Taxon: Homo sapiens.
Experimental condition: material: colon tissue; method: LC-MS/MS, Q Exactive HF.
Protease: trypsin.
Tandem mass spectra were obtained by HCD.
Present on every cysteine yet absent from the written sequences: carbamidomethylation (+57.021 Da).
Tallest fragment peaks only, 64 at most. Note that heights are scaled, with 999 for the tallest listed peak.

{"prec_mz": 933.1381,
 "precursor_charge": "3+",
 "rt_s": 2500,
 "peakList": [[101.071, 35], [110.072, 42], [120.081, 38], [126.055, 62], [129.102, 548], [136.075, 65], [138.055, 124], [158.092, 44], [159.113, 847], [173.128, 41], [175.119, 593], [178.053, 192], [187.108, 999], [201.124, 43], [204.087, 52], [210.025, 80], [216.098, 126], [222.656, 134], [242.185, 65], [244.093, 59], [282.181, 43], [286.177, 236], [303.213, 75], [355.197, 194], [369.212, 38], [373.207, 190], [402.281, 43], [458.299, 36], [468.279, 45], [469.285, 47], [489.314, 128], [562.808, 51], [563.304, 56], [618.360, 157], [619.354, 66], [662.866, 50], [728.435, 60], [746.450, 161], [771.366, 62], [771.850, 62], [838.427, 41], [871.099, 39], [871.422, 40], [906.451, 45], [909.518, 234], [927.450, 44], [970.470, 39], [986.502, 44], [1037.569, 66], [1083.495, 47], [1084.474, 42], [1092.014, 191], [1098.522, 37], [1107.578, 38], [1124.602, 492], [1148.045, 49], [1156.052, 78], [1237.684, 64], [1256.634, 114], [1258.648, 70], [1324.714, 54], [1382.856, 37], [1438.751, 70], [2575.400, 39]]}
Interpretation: SVVSLKNEEENENSISQYKESVKR isolated at M+1 (prob. 90%)
Modifications: none; Calculated mass: 2795.3937 Da; Explained intensity: 75%; Bond coverage: 20 of 23; Protein: Small ribosomal subunit protein mS35 (MRPS35, P82673); Residues: 295-318; Observed mass: 2796.392 Da (M+1 peak)
Ions assigned:
175.119 y1
303.213 y2
402.281 y3
489.314 y4
618.360 y5
746.450 y6
909.518 y7
1037.569 y8
1124.602 y9
562.808 y9++
1237.684 y10
619.354 y10++
1324.714 y11
662.866 y11++
1438.751 y12
970.470 y16++
1092.014 y18++
1156.052 y19++
187.108 b2
286.177 b3
373.207 b4
728.435 b7
986.502 b9
158.092 y1-NH3
1107.578 y9-NH3
1083.495 y18-NH3++
355.197 b4-H2O
468.279 b5-H2O
1098.522 b10-NH3
771.366 b14-H2O++
771.850 b14-NH3++
871.422 b16-H2O++
159.113 a2
173.128 int(SL-CO)
201.124 int(SL)
216.098 int(SQ)
242.185 int(LK)
244.093 int(NE)
101.071 imm Q
136.075 imm Y